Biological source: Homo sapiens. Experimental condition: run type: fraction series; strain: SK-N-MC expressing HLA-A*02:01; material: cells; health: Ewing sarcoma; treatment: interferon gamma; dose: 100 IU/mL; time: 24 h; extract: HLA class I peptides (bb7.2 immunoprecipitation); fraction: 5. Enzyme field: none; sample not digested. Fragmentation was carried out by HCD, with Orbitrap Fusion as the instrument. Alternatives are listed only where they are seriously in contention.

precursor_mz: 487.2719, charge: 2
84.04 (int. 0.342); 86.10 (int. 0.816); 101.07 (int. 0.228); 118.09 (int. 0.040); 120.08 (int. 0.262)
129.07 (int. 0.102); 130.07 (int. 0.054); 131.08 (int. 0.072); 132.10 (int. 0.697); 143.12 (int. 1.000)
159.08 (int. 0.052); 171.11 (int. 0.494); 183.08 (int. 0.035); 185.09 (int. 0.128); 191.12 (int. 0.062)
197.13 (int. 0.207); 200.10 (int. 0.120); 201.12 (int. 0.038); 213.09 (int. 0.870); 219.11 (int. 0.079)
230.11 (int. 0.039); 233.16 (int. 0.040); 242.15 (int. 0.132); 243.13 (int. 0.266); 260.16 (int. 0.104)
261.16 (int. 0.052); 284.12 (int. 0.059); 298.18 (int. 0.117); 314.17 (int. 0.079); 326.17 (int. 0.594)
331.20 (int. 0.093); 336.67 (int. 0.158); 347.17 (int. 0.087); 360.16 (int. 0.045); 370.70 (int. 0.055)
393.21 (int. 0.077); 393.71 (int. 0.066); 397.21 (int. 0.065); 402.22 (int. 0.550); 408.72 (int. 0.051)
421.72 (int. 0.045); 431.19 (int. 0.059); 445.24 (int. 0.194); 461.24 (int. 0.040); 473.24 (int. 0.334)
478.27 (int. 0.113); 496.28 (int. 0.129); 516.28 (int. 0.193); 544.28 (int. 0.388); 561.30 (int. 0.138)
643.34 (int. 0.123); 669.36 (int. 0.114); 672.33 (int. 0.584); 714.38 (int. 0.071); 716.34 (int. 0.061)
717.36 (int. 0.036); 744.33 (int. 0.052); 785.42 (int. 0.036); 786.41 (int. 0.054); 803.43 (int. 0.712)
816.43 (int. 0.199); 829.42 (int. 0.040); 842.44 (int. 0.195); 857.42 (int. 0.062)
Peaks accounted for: y1 +I 132.10 | y2 +Q 260.16 | y3 +A 331.20 | y4 +F 478.27 | y7 +PDI 803.43 | b2 +AV 171.11 | b5 +PDI 496.28 | b6 +F 643.34 | b7 +A 714.38 | b8 +Q 842.44 | y2-H2O 242.15 | y2-NH3 243.13 | y3-NH3 314.17 | y4-NH3 461.24 | y7-H2O 785.42 | y7-NH3 786.41 | a2 143.12 | int PD-CO 185.09 | int FA-CO 191.12 | int VP 197.13 | int AQ 200.10 | int PD 213.09 | int FA 219.11 | int IF-CO 233.16 | int IF 261.16 | int PDI 326.17 | int FAQ 347.17 | int PDIF 473.24 | int PDIFA 544.28 | int PDIFAQ 672.33 | imm Q-NH3 84.04 | imm L/I 86.10 | imm Q 101.07 | imm F 120.08
Match: AVPDIFAQI
Chance of being right: 99%
Modifications: none
Theoretical neutral mass: 972.5280 Da
Precursor mass error: +1.2 ppm
Explained intensity: 77%
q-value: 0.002
Taxon: Homo sapiens
Residues the ladder does not order: A1-V2, P3-I5